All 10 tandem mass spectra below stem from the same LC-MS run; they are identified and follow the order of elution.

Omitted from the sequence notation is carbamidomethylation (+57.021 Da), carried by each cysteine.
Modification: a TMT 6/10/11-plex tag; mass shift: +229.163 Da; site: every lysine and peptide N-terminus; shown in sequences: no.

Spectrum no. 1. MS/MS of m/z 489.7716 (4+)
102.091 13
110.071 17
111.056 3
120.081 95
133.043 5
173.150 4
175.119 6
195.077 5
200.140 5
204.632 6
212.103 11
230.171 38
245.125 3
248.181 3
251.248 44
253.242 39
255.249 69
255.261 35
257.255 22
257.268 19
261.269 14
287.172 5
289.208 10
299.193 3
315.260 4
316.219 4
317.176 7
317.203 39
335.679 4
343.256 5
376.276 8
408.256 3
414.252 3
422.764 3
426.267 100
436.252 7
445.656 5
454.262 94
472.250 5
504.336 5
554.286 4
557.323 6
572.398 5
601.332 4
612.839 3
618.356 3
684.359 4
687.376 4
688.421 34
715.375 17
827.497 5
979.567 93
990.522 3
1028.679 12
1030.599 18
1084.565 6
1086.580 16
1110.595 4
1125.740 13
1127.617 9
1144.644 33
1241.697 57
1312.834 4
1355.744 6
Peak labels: 504.336 (y2+ +KQ), 688.421 (y4+ +PS), 422.764 (y5++ +R), 1030.599 (y6+ +W), 1144.644 (y7+ +N), 1241.697 (y8+ +P), 1355.744 (y9+ +N), 317.203 (b1+ +S), 454.262 (b2+ +H), 601.332 (b3+ +F), 715.375 (b4+ +N), 827.497 (y5-NH3+), 414.252 (y5-NH3++), 1127.617 (y7-NH3+), 612.839 (y8-NH3++), 436.252 (b2-H2O+), 289.208 (a1+), 426.267 (a2+), 687.376 (a4+), 212.103 (int(NP)), 554.286 (int(PNWR)), 110.071 (H immonium), 120.081 (F immonium), 230.171 (cleaved tag)
Proposed peptide: SHFNPNWRPSKQ
Match probability: 99%
Not ruled out: n/a
Chemical formula: C83[13C]8H136N24[15N]2O22 | Calculated monoisotopic mass: 1955.0532 Da | Matched intensity: 54% | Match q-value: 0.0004 | Protein match: Homogentisate 1,2-dioxygenase (A0A3Q2CKA6) | Species: Cyprinodon variegatus

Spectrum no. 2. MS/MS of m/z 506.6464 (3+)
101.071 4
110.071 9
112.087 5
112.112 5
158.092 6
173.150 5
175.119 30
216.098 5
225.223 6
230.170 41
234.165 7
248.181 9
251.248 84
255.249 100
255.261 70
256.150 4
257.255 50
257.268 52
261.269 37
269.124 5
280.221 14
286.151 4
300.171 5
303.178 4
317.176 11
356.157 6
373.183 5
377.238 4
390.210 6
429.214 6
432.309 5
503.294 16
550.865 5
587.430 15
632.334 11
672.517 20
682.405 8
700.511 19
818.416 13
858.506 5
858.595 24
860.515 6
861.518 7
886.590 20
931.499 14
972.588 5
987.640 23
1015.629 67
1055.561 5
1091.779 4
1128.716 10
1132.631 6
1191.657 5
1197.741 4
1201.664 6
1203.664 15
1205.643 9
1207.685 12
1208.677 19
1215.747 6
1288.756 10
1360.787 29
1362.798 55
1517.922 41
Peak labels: 175.119 (y1+ +R), 303.178 (y2+ +Q), 390.210 (y3+ +S), 503.294 (y4+ +I), 632.334 (y5+ +E), 818.416 (y6+ +W), 931.499 (y7+ +L), 587.430 (b1+ +K), 700.511 (b2+ +L), 886.590 (b3+ +W), 1015.629 (b4+ +E), 1128.716 (b5+ +I), 1215.747 (b6+ +S), 158.092 (y1-NH3+), 286.151 (y2-NH3+), 373.183 (y3-NH3+), 1197.741 (b6-H2O+), 672.517 (a2+), 858.595 (a3+), 987.640 (a4+), 1517.922 (parent+), 429.214 (int(LWE)), 101.071 (Q immonium), 112.087 (R-NH3 immonium), 230.170 (cleaved tag)
Proposed peptide: KLWEISQR
Match probability: 99%
Not ruled out: n/a
Chemical formula: C64[13C]8H118N16[15N]2O17 | Calculated monoisotopic mass: 1516.9131 Da | Matched intensity: 37% | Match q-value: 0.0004 | Protein match: Dehydrogenase/reductase 13 (A0A3Q2C8U6) | Species: Cyprinodon variegatus

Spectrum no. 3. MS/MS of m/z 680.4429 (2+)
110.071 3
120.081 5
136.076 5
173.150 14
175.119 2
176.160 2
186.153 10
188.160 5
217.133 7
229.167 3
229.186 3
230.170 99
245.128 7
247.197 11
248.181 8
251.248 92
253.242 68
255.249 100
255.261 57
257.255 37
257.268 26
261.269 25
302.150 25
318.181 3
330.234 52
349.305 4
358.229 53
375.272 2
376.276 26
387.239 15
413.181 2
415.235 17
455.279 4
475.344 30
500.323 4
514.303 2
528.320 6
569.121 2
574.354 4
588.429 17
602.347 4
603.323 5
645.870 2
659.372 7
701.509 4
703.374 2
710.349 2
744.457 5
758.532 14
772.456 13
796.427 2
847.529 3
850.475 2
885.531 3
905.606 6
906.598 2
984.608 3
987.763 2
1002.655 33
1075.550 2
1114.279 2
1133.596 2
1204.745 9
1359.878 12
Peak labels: 376.276 (y1+ +K), 475.344 (y2+ +V), 588.429 (y3+ +I), 701.509 (y4+ +L), 758.532 (y5+ +G), 905.606 (y6+ +F), 1002.655 (y7+ +P), 358.229 (b1+ +Q), 455.279 (b2+ +P), 602.347 (b3+ +F), 659.372 (b4+ +G), 772.456 (b5+ +L), 984.608 (b7+ +IV), 330.234 (a1+), 574.354 (a3+), 744.457 (a5+), 1359.878 (parent+), 302.150 (int(PFG)), 318.181 (int(FGL)), 415.235 (int(PFGL)), 528.320 (int(PFGLI)), 120.081 (F immonium), 230.170 (cleaved tag)
Proposed peptide: QPFGLIVK
Match probability: 99%
Not ruled out: n/a
Chemical formula: C60[13C]8H112N12[15N]2O14 | Calculated monoisotopic mass: 1358.8692 Da | Matched intensity: 44% | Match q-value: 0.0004 | Protein match: Alpha glucosidase 2 (A0A3Q2D1K1) | Species: Cyprinodon variegatus

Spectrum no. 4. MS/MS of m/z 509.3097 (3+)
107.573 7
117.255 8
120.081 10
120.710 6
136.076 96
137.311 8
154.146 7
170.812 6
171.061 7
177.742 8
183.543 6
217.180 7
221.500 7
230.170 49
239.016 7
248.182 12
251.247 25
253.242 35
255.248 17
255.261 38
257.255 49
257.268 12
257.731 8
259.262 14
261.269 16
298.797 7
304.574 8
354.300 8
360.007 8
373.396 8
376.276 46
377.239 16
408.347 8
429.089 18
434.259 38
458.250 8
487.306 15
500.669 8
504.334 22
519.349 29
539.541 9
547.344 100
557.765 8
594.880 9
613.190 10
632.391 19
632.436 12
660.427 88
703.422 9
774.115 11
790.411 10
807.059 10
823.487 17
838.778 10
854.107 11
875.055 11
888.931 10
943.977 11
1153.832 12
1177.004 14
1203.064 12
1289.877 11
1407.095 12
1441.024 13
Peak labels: 376.276 (y1+ +K), 504.334 (y2+ +Q), 632.391 (y4+ +GA), 377.239 (b1+ +F), 434.259 (b2+ +G), 547.344 (b3+ +L), 660.427 (b4+ +I), 823.487 (b5+ +Y), 487.306 (y2-NH3+), 519.349 (a3+), 632.436 (a4+), 120.081 (F immonium), 136.076 (Y immonium), 230.170 (cleaved tag)
Proposed peptide: FGLIYAGAQK
Match probability: 99%
Not ruled out: n/a
Chemical formula: C67[13C]8H118N14[15N]2O17 | Calculated monoisotopic mass: 1524.9070 Da | Matched intensity: 48% | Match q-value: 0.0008

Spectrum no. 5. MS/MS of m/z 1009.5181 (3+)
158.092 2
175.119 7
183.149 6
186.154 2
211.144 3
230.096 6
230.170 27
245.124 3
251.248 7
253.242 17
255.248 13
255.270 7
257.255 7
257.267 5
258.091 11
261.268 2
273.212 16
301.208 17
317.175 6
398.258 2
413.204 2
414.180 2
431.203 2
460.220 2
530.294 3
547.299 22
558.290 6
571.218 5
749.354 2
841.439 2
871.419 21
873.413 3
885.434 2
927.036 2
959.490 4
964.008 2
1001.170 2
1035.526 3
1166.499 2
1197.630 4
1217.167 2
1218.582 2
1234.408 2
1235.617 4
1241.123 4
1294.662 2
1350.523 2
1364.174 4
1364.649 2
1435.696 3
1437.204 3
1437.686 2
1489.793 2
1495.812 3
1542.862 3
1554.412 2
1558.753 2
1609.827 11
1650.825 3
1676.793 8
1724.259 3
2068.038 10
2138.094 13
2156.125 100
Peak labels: 175.119 (y1+ +R), 547.299 (y4+ +VWS), 749.354 (y6+ +SD), 959.490 (y8+ +PI), 1676.793 (y15+), 2156.125 (y19+), 301.208 (b1+ +A), 398.258 (b2+ +P), 558.290 (b3+ +C), 871.419 (b6+ +PTD), 841.439 (b13++), 2068.038 (b17+), 158.092 (y1-NH3+), 245.124 (y2-NH3+), 431.203 (y3-NH3+), 2138.094 (y19-H2O+), 273.212 (a1+), 530.294 (a3+), 183.149 (int(PI-CO)), 211.144 (int(PI)), 230.096 (int(PC-CO)), 258.091 (int(PC)), 413.204 (int(PISD)), 460.220 (int(PAYQ)), 571.218 (int(PCPTD)), 230.170 (cleaved tag)
Proposed peptide: APCPTDPILRPAYQGSNPISDVWSR
Match probability: 90%
Not ruled out: n/a
Chemical formula: C131[13C]4H209N36[15N]O40S | Calculated monoisotopic mass: 3025.5283 Da | Matched intensity: 66% | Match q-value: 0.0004 | Protein match: Hydroxyacid-oxoacid transhydrogenase, mitochondrial (A0A3Q2EES6) | Species: Cyprinodon variegatus

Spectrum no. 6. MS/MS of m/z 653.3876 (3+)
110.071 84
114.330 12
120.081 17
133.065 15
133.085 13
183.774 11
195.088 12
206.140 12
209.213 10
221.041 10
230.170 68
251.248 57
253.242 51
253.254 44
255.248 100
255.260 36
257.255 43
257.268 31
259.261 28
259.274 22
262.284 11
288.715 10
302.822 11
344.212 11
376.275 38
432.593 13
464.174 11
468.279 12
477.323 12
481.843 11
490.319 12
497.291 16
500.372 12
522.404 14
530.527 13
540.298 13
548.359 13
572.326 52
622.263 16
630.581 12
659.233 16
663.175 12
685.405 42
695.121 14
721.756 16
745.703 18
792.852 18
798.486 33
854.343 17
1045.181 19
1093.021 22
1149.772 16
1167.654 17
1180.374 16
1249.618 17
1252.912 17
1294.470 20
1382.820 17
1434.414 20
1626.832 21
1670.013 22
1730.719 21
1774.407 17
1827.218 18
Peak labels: 376.275 (y1+ +K), 477.323 (y2+ +T), 548.359 (y3+ +A), 344.212 (b1+ +N), 572.326 (b3+ +LD), 685.405 (b4+ +L), 798.486 (b5+ +L), 468.279 (b6++ +H), 110.071 (H immonium), 120.081 (F immonium), 230.170 (cleaved tag)
Proposed peptide: NLDLLHGFVTAATK
Match probability: 99%
Not ruled out: n/a
Chemical formula: C84[13C]8H150N20[15N]2O24 | Calculated monoisotopic mass: 1957.1402 Da | Matched intensity: 26% | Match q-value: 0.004

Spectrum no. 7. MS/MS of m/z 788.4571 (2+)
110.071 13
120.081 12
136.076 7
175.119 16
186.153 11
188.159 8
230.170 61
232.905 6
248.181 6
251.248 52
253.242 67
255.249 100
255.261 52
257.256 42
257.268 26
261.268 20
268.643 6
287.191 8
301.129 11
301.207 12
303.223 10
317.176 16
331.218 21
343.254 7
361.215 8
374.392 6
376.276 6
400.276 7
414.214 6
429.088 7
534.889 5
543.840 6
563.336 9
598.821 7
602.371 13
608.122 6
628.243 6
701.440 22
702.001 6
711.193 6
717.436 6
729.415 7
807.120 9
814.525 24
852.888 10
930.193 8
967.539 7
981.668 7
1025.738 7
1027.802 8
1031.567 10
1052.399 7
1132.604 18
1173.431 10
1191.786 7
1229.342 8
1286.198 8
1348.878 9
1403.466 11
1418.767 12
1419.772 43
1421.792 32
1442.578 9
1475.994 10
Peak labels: 175.119 (y1+ +R), 1031.567 (y9+), 1132.604 (y10+ +T), 331.218 (b1+ +T), 602.371 (b4+ +ITG), 701.440 (b5+ +V), 814.525 (b6+ +L), 303.223 (a1+), 230.170 (cleaved tag)
Proposed peptide: TITGVLWNLSSR
Match probability: 90%
Not ruled out: n/a
Chemical formula: C68[13C]4H119N18[15N]O20 | Calculated monoisotopic mass: 1574.8983 Da | Matched intensity: 20% | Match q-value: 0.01

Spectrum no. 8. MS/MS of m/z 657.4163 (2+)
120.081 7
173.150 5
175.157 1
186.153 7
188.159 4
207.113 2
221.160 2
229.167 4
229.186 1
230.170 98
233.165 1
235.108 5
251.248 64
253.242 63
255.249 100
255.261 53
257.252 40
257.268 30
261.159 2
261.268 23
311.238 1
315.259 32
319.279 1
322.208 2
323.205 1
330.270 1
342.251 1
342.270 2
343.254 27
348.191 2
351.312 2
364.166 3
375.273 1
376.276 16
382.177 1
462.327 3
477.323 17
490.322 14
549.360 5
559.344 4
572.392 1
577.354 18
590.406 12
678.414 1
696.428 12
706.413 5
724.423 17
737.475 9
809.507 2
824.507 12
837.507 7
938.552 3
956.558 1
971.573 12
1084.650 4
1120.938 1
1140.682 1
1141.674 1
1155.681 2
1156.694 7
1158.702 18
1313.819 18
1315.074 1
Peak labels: 376.276 (y1+ +K), 477.323 (y2+ +T), 590.406 (y3+ +L), 737.475 (y4+ +F), 824.507 (y5+ +S), 971.573 (y6+ +F), 343.254 (b1+ +I), 490.322 (b2+ +F), 577.354 (b3+ +S), 724.423 (b4+ +F), 837.507 (b5+ +L), 938.552 (b6+ +T), 572.392 (y3-H2O+), 559.344 (b3-H2O+), 706.413 (b4-H2O+), 315.259 (a1+), 462.327 (a2+), 549.360 (a3+), 696.428 (a4+), 809.507 (a5+), 1313.819 (parent+), 348.191 (int(SFL)), 364.166 (int(FSF-H2O)), 382.177 (int(FSF)), 120.081 (F immonium), 230.170 (cleaved tag)
Proposed peptide: IFSFLTK
Match probability: 99%
Not ruled out: n/a
Chemical formula: C59[13C]8H106N10[15N]2O14 | Calculated monoisotopic mass: 1312.8161 Da | Matched intensity: 44% | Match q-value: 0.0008 | Protein match: D-dopachrome decarboxylase (A0A3Q2CSB7) | Species: Cyprinodon variegatus

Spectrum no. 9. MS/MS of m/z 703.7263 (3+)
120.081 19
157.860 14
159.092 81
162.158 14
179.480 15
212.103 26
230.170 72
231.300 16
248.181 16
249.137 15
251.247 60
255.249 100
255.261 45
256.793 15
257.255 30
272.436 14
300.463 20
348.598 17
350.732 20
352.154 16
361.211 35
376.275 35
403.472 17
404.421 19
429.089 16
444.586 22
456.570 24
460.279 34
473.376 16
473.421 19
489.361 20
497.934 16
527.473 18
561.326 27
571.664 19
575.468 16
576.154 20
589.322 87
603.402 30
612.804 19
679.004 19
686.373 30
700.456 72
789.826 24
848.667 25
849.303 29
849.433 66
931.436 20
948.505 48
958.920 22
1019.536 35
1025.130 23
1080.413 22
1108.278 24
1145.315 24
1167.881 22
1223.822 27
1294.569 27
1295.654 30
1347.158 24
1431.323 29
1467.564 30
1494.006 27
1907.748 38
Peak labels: 376.275 (y1+ +K), 489.361 (y2+ +L), 603.402 (y3+ +N), 700.456 (y4+ +P), 350.732 (y4++), 361.211 (b1+ +M), 460.279 (b2+ +V), 589.322 (b3+ +E), 686.373 (b4+ +P), 849.433 (b5+ +Y), 948.505 (b6+ +V), 1019.536 (b7+ +A), 561.326 (a3+), 120.081 (F immonium), 159.092 (W immonium), 230.170 (cleaved tag)
Proposed peptide: MVEPYVAWGFPNLK
Match probability: 99%
Not ruled out: n/a
Chemical formula: C96[13C]8H155N19[15N]2O23S | Calculated monoisotopic mass: 2108.1534 Da | Matched intensity: 38% | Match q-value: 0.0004

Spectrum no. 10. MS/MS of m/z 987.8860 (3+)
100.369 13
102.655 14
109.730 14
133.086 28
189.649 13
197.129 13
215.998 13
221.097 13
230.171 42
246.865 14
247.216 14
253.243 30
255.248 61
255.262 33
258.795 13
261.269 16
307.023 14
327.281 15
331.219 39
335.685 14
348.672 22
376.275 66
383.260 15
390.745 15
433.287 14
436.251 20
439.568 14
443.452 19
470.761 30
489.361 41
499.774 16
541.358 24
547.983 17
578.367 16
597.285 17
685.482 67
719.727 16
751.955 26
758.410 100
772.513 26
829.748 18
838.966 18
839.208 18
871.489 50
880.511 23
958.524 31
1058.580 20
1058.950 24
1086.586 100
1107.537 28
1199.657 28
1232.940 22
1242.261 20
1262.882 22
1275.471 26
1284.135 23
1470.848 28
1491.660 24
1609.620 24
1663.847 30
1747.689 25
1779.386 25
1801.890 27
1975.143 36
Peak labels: 376.275 (y1+ +K), 489.361 (y2+ +I), 685.482 (y4+ +PV), 772.513 (y5+ +S), 331.219 (b1+ +T), 541.358 (b3+ +PI), 758.410 (b5+ +GC), 871.489 (b6+ +L), 958.524 (b7+ +S), 1086.586 (b9+ +GA), 1199.657 (b10+ +L), 230.171 (cleaved tag)
Proposed peptide: TPIGCLSGALSTLTLSDLCSPVIK
Match probability: 90%
Not ruled out: n/a
Chemical formula: C124[13C]8H227N29[15N]2O40S2 | Calculated monoisotopic mass: 2960.6332 Da | Matched intensity: 36% | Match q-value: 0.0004

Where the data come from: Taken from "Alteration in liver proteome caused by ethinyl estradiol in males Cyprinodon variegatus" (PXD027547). The sample originates from Cyprinodon variegatus. Sample conditions: run type: fraction series; material: liver; sex: male; TMT mix: 5 ethinyl estradiol 100 ng/L pools and 5 solvent control (DMSO) pools; time: 7 days exposure. Peptides were produced with trypsin as the protease. MS instrument: LTQ Orbitrap Elite.